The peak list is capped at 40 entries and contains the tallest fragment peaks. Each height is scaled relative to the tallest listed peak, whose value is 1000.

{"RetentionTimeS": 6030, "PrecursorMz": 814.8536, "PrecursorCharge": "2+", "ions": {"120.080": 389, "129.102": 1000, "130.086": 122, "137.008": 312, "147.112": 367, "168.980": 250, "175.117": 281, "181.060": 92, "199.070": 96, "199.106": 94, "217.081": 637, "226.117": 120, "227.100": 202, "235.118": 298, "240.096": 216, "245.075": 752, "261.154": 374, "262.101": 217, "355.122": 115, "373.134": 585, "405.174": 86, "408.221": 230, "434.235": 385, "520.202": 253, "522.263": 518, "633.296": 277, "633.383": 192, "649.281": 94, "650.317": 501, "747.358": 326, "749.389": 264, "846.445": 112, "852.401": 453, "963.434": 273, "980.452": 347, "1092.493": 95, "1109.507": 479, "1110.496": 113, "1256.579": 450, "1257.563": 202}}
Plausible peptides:
1. DEQFEQCVQNFNK [confident]
Mods: none | Elemental formula: C69H101N19O25S | Calculated mass: 1627.6937 Da | Bonds covered: 11 of 12 | Measured neutral mass: 1627.693 Da
Peak assignments:
129.102	y(1)-18
245.075	b(2)
217.081	a(2)
373.134	b(3)
522.263	y(4)
650.317	y(5)
1109.507	y(9)
852.401	y(7)
1256.579	y(10)
120.080	Imm-F
261.154	y(2)
147.112	y(1)
980.452	y(8)
633.296	y(5)-17
963.434	y(8)-17
749.389	y(6)
520.202	b(4)
408.221	y(3)
130.086	y(1)-17
355.122	b(3)-18
405.174	internal EQF

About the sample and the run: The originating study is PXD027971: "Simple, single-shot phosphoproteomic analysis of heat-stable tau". The study covers Macaca mulatta and Rattus norvegicus. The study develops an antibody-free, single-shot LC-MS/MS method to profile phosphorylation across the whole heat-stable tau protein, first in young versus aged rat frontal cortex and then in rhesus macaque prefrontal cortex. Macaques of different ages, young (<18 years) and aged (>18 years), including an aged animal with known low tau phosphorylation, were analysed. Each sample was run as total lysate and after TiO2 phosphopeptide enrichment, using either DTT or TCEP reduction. Recorded for this sample: material: dorsolateral prefrontal cortex; time: 15.5 years of age; age group: young; extract: heat-stable fraction, total lysate (unenriched). Protease: trypsin. Mass spectrometer used: Q Exactive.